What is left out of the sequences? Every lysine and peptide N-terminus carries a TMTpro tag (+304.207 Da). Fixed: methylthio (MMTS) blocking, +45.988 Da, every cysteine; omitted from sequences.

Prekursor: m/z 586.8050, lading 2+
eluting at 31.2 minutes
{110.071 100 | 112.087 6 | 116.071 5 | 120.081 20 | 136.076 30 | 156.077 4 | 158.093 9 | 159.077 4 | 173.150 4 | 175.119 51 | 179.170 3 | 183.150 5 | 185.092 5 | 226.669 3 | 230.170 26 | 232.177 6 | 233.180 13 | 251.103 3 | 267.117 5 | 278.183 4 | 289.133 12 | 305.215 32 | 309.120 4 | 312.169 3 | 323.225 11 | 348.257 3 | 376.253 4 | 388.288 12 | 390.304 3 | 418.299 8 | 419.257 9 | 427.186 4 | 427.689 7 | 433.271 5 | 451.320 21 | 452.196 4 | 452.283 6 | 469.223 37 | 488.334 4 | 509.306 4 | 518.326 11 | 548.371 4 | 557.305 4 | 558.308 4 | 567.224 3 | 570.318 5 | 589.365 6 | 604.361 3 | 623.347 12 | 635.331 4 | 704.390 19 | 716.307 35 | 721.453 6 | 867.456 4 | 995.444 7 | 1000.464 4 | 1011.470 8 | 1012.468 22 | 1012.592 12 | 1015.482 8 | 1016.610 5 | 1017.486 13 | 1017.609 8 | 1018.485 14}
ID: NVADYMR
Confidence in the match: 99%
PTMs: only the fixed ones
Monoisotopic mass: 1171.5980 Da
Precursor mass error: -2.2 ppm
Matched intensity: 32%
Backbone bonds with an ion: 6 of 6
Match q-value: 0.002
Protein's organism: Homo sapiens
Precursor neutral mass: 1171.595 Da
Peptide ends: one end was not made by the enzyme
Residues whose order the peaks leave open: none
Assignments:
{110.071 100 none | 112.087 6 R-NH3 immonium | 116.071 5 none | 120.081 20 none | 136.076 30 Y immonium | 156.077 4 none | 158.093 9 y1-NH3+ | 159.077 4 none | 173.150 4 none | 175.119 51 y1+ | 179.170 3 none | 183.150 5 none | 185.092 5 none | 226.669 3 none | 230.170 26 none | 232.177 6 none | 233.180 13 none | 251.103 3 none | 267.117 5 none | 278.183 4 none | 289.133 12 y2-NH3+ | 305.215 32 whole tag | 309.120 4 none | 312.169 3 none | 323.225 11 none | 348.257 3 none | 376.253 4 none | 388.288 12 none | 390.304 3 none | 418.299 8 none | 419.257 9 b1+ | 427.186 4 none | 427.689 7 none | 433.271 5 none | 451.320 21 none | 452.196 4 y3-NH3+ | 452.283 6 none | 469.223 37 y3+ | 488.334 4 none | 509.306 4 none | 518.326 11 b2+ | 548.371 4 none | 557.305 4 none | 558.308 4 none | 567.224 3 y4-NH3+ | 570.318 5 none | 589.365 6 b3+ | 604.361 3 none | 623.347 12 none | 635.331 4 none | 704.390 19 b4+ | 716.307 35 none | 721.453 6 none | 867.456 4 b5+ | 995.444 7 none | 1000.464 4 none | 1011.470 8 none | 1012.468 22 none | 1012.592 12 none | 1015.482 8 none | 1016.610 5 none | 1017.486 13 none | 1017.609 8 none | 1018.485 14 none}

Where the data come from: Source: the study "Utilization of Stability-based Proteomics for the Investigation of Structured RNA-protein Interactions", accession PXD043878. Derived from Homo sapiens. Recorded for this sample: strain: LNCaP; material: nuclear lysate. Enzyme: trypsin. Note that the data were acquired on Orbitrap Exploris 480 with HCD fragmentation.